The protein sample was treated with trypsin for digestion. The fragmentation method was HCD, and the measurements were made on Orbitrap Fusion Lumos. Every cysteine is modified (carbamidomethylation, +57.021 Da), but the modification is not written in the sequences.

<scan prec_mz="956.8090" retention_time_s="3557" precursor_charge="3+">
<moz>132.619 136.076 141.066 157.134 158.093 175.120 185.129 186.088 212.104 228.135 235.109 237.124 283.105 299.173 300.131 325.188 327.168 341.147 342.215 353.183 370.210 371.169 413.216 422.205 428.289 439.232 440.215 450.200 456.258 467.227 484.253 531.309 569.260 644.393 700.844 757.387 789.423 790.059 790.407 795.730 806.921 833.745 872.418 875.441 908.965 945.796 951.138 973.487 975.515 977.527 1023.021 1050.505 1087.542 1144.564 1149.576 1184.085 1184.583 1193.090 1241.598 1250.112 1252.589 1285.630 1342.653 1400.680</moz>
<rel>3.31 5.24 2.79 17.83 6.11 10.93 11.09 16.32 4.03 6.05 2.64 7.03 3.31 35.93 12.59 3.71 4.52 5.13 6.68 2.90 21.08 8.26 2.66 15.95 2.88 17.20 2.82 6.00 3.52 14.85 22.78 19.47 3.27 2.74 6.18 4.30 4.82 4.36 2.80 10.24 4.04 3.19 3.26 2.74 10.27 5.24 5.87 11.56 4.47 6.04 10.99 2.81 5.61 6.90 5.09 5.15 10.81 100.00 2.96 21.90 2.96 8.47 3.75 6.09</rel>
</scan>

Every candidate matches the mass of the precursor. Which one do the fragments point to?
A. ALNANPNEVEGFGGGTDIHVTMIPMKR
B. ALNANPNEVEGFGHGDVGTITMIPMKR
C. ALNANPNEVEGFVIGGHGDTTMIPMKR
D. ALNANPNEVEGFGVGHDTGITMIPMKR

Answer: C (ALNANPNEVEGFVIGGHGDTTMIPMKR). Matched b and y ions: 17 for A, 17 for B, 22 for C and 17 for D.

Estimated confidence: confident, 99%
Matched peaks:
157.134 → a2
158.093 → y1-NH3
175.120 → y1
185.129 → b2
186.088 → internal NA
212.104 → internal NP
228.135 → internal LN
299.173 → b3
300.131 → internal NAN
341.147 → internal PNE
342.215 → a4
353.183 → b4-NH3
370.210 → b4
413.216 → internal LNAN
440.215 → internal PNEV
456.258 → a5
467.227 → b5-NH3
484.253 → b5
531.309 → y4
569.260 → internal PNEVE
644.393 → y5
700.844 → y13++
757.387 → y14++
806.921 → y15++
908.965 → y17++
951.138 → precursor-NH3+++
973.487 → y18++
977.527 → y8
1023.021 → y19++
1087.542 → y20++
1144.564 → y21++
1149.576 → y10
1184.085 → y22-H2O++
1184.583 → y22-NH3++
1193.090 → y22++
1241.598 → y23-NH3++
1250.112 → y23++
1285.630 → y24++
1342.653 → y25++
1400.680 → y13